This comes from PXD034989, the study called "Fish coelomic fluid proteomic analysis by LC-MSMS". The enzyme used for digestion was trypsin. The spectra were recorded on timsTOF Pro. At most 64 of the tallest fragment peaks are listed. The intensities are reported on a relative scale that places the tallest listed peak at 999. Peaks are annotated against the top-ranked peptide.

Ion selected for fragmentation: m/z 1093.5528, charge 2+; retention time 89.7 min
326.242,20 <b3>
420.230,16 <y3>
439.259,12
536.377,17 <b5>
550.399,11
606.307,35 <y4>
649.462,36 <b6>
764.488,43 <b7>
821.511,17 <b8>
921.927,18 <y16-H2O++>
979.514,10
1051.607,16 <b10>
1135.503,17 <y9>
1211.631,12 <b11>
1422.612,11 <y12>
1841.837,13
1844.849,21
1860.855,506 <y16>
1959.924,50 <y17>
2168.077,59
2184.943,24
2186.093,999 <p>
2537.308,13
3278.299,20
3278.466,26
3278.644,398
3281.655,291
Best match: LLVPLLDGTEC[+57.0215]GPSQWC[+57.0215]LK (99%)
Calculated mass: 2185.0911 Da; Bonds covered: 10 of 18; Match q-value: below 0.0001; Order taken from the database: P4-L5, T9-E10, G12-Q15, C17-K19